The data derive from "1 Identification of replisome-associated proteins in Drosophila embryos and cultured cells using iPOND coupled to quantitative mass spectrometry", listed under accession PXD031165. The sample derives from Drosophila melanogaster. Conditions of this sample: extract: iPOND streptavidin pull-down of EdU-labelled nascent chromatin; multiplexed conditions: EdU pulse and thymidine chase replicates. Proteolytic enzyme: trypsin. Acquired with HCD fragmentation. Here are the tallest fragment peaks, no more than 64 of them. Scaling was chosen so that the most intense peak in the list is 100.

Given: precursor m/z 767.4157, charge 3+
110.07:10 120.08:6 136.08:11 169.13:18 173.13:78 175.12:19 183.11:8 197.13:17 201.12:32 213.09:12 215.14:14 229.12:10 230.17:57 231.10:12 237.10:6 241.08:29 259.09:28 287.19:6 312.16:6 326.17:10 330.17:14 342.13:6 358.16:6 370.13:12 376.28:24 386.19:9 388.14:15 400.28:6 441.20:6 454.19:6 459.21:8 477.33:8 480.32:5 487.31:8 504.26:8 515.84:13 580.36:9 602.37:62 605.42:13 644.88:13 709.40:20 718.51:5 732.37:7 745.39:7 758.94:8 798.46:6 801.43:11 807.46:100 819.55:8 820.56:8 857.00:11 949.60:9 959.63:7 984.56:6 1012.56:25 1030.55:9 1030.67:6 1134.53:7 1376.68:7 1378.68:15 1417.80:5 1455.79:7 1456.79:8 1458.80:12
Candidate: TVEEEVPVEEEAK(+229.16)PEK(+229.16), 0.99
Matched intensity: 69%
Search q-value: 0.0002
Residues whose order the peaks leave open: T1-V2, P14-E15
Peaks accounted for:
- 169.13: internal-VP-28
- 173.13: a2
- 183.11: b2-18
- 197.13: internal-VP
- 201.12: b2
- 229.12: internal-VE
- 230.17: cleaved tag
- 231.10: internal-EE-28
- 241.08: internal-EE-18
- 259.09: internal-EE
- 312.16: b3-18
- 326.17: internal-EVP
- 330.17: b3
- 358.16: internal-VEE
- 370.13: internal-EEE-18
- 376.28: y1
- 388.14: internal-EEE
- 441.20: b4-18
- 459.21: b4
- 480.32: y4^2+
- 487.31: y2-18
- 515.84: y5^2+
- 580.36: y6^2+
- 602.37: y3
- 644.88: y7^2+
- 709.40: y8^2+
- 758.94: y9^2+
- 798.46: y10-18^2+
- 807.46: y10^2+
- 857.00: y11^2+
- 959.63: y4
- 1030.67: y5
- 1417.80: y8